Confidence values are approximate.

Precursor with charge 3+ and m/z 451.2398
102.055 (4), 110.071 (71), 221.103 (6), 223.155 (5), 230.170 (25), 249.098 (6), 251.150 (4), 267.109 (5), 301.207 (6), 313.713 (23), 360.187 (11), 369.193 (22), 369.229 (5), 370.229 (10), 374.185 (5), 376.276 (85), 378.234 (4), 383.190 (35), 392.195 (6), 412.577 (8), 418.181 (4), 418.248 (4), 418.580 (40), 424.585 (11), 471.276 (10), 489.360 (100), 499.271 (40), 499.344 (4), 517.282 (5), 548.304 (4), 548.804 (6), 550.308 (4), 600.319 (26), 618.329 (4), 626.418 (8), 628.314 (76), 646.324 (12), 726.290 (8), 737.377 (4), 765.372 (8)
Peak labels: {"y2": 489.360, "y1": 376.276, "b4-H3PO4": 628.314, "imm H": 110.071, "precursor-H3PO4+++": 418.580, "b3-H3PO4": 499.271, "b5-H3PO4++": 383.190, "cleaved tag": 230.170, "y3++": 313.713, "b2-H3PO4": 370.229, "b4": 726.290, "y3": 626.418, "b5-H3PO4": 765.372, "int(EH-H2O)": 249.098, "b1": 301.207, "int(HL-CO)": 223.155, "int(EH)": 267.109, "y4-H2O++": 369.229, "int(HL)": 251.150, "imm E": 102.055, "y4++": 378.234}
Putative peptide: [TMT6plex]-AS[Phospho]EEHLK[TMT6plex] (0.99)
PTMs: a TMT 6/10/11-plex tag on the N-terminus, phosphorylation on S2 and a TMT 6/10/11-plex tag on K7
Explained intensity: 78%
Bonds covered: 5 of 6
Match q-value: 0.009
Neutral mass: 1350.698 Da

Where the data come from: The sample analysed here came from Mus musculus. Sample conditions: strain: C57BL/6J; material: quadriceps muscle; extract: TiO2 phosphopeptide enrichment (acetyl-lysine flow-through); sex: male; mixed groups: young, aged, aged + Corylin, pooled reference. Peptides were produced with trypsin as the protease. Spectrometer: Orbitrap Fusion Lumos.